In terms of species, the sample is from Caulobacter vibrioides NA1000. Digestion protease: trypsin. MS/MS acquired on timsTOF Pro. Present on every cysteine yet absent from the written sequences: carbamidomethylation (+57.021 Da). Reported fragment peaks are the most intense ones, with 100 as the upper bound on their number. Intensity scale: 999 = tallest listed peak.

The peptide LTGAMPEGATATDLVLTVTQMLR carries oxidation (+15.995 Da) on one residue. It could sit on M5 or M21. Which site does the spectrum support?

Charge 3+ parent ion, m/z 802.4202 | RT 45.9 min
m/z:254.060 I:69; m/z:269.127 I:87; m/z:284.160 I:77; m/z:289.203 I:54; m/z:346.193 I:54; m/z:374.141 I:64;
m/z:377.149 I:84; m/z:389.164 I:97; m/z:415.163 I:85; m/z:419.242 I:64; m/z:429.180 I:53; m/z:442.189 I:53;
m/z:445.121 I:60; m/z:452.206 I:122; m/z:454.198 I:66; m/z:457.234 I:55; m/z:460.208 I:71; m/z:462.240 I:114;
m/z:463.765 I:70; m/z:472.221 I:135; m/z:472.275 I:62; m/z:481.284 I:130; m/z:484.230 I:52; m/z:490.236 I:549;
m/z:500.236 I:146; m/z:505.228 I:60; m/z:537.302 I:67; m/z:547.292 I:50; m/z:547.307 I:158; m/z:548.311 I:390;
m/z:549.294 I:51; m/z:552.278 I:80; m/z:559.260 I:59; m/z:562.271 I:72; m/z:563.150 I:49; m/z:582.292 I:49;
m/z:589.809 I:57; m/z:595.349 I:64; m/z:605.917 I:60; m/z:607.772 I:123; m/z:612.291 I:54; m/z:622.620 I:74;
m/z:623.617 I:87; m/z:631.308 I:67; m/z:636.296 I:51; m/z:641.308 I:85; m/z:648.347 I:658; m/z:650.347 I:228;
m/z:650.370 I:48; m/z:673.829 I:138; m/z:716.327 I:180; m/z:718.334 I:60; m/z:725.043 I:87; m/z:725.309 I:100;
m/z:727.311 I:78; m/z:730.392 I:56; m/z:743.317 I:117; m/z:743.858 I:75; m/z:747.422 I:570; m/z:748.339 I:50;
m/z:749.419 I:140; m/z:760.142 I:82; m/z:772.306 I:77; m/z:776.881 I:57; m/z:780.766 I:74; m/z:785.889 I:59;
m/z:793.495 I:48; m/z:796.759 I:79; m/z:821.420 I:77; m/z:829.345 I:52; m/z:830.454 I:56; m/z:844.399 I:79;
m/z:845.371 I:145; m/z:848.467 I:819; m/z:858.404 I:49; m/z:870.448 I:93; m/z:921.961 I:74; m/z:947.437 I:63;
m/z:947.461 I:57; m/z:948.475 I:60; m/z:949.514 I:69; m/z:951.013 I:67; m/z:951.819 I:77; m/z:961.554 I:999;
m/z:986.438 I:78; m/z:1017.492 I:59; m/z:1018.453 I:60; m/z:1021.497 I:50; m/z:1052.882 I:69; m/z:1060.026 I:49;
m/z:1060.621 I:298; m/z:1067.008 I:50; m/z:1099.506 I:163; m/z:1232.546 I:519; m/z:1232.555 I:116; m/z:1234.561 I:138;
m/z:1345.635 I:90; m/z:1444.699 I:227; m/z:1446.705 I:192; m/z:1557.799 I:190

The ions y5 at 648.347, y7 at 848.467 and y8 at 961.554 fit M5 and not M21. LTGAM[Oxidation]PEGATATDLVLTVTQMLR, with M5 as the site.

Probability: 99%
Identified fragments: 961.554 is y8, 848.467 is y7, 648.347 is y5, 747.422 is y6, 490.236 is b5, 1232.546 is b13, 1060.621 is y9, 1444.699 is b15, 1557.799 is b16, 716.327 is b7, 1099.506 is b12-H2O, 547.307 is y4, 472.221 is b5-H2O, 481.284 is y8 2+, 462.240 is a5, 1345.635 is b14, 377.149 is int TGAM[Oxidation], 796.759 is precursor-NH3 3+, 844.399 is b9, 949.514 is y18-H2O 2+, 374.141 is int M[Oxidation]PE, 419.242 is y3, 472.275 is y8-H2O 2+, 730.392 is y6-NH3, 830.454 is y7-H2O